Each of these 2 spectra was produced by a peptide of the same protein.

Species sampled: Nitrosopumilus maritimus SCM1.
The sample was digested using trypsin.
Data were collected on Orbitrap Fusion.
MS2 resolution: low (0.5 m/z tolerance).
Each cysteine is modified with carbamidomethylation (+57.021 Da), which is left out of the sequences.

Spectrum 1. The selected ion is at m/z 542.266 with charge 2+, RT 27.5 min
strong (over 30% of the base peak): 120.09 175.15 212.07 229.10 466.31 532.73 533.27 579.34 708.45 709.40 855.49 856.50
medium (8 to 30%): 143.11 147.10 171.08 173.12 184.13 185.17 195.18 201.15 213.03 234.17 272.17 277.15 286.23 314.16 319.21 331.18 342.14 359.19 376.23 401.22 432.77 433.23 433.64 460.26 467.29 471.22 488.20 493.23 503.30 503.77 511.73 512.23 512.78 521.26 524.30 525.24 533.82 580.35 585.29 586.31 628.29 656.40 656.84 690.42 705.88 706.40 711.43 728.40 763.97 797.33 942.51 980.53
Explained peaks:
y1+ +R 175.15
y3+ +SG 319.21
y4+ +F 466.31
y5+ +L 579.34
y6+ +E 708.45
y7+ +F 855.49
b2+ +NN 229.10
b3+ +F 376.23
y6-H2O+ 690.42
b2-NH3+ 212.07
b3-NH3+ 359.19
b4-NH3+ 488.20
a2+ 201.15
parent-H2O++ 533.27
F immonium 120.09
y4+ M+1 467.29
y5+ M+1 580.35
y6+ M+1 709.40
y7+ M+1 856.50
Leading candidate: NNFELFSGR
ID confidence: 0.99
Close rivals: none in contention

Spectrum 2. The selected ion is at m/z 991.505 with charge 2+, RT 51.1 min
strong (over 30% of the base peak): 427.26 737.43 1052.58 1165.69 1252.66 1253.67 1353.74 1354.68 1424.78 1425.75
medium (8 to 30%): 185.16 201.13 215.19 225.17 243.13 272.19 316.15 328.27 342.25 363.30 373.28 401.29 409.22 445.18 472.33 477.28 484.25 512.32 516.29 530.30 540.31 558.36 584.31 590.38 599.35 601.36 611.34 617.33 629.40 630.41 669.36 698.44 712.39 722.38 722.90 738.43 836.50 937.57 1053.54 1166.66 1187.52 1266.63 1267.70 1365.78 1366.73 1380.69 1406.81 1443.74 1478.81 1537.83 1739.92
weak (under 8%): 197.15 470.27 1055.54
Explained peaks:
y3+ +SEK 363.30
y4+ +N 477.28
y5+ +L 590.38
y6+ +F 737.43
y7+ +V 836.50
y8+ +T 937.57
y9+ +D 1052.58
y10+ +L 1165.69
y11+ +S 1252.66
y12+ +T 1353.74
y13+ +A 1424.78
y14+ +L 1537.83
y16+ +SD 1739.92
b2+ +EL 243.13
b4+ +SD 445.18
b5+ +L 558.36
b6+ +A 629.40
y13-H2O+ 1406.81
b2-H2O+ 225.17
b4-H2O+ 427.26
b5-H2O+ 540.31
b6-H2O+ 611.34
b7-H2O+ 712.39
a2+ 215.19
a5+ 530.30
a6+ 601.36
y6+ M+1 738.43
y9+ M+1 1053.54
y10+ M+1 1166.66
y11+ M+1 1253.67
y12+ M+1 1354.68
y13+ M+1 1425.75
Leading candidate: ELSDLATSLDTVFLNSEK
ID confidence: 0.99
Close rivals: none in contention

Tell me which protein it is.
Uncharacterized protein (Nmar_0612, A9A379).

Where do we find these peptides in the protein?
ELSDLATSLDTVFLNSEK (136-153), NNFELFSGR (249-257).

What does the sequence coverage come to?
That is 27 of 285 residues, so 9%.